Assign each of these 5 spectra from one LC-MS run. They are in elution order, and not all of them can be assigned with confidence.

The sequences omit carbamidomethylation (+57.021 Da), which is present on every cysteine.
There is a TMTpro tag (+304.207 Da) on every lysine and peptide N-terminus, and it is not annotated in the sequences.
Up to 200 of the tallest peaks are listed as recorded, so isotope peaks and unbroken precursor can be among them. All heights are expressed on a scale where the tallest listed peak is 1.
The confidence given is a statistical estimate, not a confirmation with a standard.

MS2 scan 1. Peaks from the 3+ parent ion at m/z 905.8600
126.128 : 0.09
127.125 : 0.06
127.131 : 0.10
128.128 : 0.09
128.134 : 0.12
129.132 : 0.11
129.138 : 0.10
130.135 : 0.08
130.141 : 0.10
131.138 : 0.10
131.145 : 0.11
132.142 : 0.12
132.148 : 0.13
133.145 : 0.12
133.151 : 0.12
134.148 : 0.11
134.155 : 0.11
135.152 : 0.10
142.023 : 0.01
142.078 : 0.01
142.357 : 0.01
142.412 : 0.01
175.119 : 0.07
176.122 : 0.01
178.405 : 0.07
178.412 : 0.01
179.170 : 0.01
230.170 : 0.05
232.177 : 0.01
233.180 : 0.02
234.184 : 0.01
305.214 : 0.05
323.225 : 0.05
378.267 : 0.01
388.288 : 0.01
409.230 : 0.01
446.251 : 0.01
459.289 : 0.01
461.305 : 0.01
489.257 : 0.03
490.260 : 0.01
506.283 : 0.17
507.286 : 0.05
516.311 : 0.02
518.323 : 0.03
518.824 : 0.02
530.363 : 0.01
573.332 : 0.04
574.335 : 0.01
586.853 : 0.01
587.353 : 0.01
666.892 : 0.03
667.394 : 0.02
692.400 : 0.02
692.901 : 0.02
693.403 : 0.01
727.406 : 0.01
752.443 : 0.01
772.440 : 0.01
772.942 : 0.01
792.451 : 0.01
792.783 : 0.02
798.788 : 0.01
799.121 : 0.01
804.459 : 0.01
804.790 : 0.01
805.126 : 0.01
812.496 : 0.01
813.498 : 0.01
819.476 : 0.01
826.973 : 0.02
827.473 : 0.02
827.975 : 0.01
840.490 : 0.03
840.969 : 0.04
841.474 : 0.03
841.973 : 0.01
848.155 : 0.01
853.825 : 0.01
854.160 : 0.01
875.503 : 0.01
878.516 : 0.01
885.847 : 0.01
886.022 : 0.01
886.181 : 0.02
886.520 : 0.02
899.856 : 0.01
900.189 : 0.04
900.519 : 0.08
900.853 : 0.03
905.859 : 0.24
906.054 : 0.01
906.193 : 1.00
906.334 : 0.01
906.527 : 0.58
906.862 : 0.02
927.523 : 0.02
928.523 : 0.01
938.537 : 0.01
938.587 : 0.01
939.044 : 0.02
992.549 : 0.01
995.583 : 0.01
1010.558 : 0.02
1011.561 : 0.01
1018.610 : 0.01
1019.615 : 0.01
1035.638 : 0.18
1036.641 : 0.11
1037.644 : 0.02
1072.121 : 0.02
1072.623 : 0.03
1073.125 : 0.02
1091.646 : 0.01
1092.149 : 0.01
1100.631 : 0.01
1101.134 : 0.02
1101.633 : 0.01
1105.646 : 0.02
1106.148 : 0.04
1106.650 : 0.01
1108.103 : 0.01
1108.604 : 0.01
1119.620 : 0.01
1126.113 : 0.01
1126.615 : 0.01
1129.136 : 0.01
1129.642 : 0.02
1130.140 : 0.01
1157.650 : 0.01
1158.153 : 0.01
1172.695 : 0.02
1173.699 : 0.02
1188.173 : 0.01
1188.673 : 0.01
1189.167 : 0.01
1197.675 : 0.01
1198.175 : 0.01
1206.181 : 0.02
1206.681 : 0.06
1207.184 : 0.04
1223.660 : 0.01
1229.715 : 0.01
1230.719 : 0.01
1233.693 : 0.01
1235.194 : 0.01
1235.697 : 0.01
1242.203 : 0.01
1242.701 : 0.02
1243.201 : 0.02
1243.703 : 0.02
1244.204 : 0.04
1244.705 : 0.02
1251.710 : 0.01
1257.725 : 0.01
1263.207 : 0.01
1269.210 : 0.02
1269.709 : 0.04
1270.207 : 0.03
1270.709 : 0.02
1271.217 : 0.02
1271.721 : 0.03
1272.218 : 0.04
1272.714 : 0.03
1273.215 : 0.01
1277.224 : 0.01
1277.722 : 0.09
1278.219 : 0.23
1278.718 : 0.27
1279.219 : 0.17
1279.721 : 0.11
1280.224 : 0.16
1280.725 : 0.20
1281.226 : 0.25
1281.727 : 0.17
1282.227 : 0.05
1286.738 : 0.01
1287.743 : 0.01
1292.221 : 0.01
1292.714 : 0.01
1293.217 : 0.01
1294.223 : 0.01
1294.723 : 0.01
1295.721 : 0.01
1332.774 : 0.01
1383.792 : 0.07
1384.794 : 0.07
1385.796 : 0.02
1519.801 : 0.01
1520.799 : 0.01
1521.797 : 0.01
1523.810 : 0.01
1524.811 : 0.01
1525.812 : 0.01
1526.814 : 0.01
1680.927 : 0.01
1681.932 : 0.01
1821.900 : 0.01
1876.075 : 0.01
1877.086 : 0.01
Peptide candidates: no confident match

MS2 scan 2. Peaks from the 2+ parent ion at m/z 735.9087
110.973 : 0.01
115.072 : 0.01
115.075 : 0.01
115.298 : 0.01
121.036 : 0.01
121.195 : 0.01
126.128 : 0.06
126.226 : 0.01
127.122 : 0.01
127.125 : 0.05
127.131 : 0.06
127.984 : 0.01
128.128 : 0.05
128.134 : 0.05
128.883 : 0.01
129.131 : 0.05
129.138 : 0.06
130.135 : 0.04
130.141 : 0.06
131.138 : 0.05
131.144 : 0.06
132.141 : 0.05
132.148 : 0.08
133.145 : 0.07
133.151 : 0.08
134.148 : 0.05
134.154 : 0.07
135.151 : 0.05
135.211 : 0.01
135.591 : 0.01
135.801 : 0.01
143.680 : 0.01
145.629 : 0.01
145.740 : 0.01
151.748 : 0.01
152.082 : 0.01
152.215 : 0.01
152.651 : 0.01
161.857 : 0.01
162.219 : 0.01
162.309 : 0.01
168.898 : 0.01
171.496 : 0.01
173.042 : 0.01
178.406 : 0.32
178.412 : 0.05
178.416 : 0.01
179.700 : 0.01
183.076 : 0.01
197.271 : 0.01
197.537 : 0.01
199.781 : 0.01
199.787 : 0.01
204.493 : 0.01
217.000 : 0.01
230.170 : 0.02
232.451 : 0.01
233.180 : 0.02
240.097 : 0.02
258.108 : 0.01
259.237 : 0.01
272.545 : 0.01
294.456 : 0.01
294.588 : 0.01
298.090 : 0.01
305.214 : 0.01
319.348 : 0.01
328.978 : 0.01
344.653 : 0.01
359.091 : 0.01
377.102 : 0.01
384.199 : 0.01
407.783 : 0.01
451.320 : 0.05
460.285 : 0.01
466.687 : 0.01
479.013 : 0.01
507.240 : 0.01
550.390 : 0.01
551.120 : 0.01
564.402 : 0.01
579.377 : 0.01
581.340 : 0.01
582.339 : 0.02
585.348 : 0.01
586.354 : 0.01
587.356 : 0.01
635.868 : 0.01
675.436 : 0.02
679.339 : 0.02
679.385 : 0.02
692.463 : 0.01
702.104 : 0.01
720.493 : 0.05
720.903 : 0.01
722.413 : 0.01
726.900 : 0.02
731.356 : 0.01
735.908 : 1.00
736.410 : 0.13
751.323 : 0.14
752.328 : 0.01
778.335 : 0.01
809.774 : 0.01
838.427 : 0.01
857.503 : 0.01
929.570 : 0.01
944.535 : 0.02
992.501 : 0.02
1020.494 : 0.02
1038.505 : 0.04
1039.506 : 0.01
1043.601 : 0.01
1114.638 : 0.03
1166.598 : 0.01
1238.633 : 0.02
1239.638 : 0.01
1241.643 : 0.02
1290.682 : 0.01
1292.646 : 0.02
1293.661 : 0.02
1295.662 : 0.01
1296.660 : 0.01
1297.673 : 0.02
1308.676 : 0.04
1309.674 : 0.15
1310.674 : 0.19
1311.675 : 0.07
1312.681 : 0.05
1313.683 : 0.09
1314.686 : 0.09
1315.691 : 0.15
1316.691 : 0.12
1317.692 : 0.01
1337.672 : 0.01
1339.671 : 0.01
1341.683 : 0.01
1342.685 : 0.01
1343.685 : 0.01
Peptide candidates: no reliable match

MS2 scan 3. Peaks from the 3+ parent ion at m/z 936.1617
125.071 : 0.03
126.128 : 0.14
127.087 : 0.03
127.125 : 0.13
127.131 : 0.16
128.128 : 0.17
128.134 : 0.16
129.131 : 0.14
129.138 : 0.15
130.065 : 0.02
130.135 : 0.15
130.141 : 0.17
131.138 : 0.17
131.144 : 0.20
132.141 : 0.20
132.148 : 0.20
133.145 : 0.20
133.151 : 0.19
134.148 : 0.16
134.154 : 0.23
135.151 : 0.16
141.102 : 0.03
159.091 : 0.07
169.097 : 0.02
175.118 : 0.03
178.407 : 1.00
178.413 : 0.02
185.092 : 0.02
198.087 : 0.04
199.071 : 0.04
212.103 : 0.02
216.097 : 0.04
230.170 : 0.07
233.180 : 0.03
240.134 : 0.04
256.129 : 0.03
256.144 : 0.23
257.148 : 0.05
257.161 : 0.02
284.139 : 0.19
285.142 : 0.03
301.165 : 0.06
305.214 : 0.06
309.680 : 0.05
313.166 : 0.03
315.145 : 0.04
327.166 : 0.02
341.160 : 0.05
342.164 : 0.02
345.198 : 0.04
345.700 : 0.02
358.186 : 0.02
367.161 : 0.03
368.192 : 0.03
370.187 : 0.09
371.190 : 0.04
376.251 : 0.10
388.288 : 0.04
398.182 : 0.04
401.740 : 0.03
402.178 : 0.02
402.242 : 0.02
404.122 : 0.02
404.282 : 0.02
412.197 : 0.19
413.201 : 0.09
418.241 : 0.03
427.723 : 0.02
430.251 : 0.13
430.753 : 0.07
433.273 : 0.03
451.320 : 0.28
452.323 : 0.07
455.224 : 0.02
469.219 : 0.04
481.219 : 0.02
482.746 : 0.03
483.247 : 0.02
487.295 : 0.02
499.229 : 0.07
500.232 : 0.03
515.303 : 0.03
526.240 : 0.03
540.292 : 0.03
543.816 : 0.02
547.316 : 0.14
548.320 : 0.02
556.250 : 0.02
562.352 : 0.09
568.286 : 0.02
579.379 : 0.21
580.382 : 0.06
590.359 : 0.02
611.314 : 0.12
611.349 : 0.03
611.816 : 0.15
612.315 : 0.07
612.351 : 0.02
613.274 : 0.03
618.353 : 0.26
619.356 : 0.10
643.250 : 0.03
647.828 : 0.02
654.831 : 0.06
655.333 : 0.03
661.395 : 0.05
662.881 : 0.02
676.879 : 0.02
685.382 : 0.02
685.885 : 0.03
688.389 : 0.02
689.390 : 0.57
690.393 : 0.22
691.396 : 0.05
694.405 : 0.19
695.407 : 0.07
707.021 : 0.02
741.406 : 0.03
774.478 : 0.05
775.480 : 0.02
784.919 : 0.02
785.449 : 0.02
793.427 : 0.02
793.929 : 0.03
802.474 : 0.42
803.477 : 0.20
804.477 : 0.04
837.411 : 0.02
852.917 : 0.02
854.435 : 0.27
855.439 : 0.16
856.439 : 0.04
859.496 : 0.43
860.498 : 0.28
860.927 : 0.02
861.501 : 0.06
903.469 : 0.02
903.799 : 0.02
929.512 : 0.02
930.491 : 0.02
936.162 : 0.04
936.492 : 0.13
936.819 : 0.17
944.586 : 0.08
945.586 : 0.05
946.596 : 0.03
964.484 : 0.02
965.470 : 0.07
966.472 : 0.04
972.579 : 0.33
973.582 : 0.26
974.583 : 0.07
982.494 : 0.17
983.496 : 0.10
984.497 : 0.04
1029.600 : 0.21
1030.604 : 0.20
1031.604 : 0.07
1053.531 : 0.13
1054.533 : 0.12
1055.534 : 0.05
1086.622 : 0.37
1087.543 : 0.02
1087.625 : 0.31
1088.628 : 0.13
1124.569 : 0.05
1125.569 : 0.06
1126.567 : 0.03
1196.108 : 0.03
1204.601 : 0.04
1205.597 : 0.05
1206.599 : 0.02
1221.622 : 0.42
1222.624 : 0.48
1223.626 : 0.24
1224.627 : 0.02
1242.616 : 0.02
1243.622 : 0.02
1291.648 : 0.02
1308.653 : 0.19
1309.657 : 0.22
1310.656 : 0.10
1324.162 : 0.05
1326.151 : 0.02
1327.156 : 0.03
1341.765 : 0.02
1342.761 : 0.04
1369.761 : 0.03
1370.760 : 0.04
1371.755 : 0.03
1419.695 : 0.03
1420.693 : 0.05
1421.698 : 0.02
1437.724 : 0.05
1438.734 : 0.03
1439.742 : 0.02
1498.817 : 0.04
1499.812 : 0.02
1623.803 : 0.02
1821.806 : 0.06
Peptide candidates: no confident match

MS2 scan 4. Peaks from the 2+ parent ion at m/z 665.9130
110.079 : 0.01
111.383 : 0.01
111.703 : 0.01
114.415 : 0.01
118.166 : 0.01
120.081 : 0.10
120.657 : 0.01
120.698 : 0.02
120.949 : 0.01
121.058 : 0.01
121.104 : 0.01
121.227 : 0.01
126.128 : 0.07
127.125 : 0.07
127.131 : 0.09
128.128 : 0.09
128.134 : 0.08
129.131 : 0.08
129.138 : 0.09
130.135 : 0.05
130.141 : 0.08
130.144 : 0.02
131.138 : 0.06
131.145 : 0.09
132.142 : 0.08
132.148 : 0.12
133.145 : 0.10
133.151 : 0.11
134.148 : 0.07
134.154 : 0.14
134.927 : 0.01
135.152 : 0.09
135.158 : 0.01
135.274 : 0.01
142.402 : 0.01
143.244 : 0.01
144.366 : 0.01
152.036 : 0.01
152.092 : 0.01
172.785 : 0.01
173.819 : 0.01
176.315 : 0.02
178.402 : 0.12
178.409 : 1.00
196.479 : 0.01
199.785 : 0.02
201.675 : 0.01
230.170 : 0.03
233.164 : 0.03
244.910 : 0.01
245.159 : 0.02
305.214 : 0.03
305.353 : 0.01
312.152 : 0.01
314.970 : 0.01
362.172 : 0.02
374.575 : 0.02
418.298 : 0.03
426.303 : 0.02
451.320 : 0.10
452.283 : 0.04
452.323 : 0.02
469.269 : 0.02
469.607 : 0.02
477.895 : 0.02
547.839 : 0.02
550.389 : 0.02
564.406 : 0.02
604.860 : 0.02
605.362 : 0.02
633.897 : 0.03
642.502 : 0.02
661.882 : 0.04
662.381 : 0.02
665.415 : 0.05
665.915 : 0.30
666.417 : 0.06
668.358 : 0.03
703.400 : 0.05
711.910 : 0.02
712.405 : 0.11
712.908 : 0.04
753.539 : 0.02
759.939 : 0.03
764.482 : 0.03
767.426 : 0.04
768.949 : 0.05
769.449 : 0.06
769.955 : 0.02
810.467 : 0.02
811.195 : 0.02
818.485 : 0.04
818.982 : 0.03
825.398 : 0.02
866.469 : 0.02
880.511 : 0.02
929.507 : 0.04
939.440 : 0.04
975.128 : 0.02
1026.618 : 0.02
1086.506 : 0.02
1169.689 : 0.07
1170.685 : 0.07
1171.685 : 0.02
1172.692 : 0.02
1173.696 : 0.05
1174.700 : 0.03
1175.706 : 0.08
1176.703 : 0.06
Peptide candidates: unassigned

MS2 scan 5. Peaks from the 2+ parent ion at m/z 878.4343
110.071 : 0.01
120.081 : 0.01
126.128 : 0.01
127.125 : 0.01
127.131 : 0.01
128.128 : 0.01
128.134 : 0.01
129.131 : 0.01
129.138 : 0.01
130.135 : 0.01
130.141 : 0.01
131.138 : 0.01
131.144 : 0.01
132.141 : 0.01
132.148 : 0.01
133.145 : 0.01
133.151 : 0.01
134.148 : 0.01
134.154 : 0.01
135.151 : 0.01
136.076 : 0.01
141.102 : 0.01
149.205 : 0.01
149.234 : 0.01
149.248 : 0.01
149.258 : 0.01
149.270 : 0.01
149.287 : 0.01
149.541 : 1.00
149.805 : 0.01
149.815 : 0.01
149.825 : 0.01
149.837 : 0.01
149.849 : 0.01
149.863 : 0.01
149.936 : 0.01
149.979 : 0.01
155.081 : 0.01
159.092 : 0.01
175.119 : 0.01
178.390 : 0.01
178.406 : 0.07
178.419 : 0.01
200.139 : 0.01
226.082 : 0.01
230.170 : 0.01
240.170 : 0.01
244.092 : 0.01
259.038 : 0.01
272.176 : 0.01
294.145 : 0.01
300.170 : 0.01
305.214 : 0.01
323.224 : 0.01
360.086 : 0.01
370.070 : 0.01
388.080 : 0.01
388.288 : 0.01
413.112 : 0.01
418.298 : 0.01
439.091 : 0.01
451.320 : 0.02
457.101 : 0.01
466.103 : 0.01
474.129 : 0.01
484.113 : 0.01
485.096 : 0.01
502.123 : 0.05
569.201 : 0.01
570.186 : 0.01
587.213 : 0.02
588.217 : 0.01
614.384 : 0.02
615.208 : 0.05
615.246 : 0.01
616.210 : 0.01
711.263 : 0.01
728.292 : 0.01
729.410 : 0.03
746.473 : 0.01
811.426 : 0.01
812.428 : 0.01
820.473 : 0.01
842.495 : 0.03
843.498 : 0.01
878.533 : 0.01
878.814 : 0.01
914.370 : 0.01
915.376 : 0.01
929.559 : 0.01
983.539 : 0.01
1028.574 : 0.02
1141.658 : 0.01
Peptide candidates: unknown

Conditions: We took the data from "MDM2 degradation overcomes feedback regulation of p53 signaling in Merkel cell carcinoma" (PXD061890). Sampled organism(s): Homo sapiens. Proteolysis: trypsin. The measurements used Orbitrap Fusion Lumos as the mass spectrometer and HCD for fragmentation.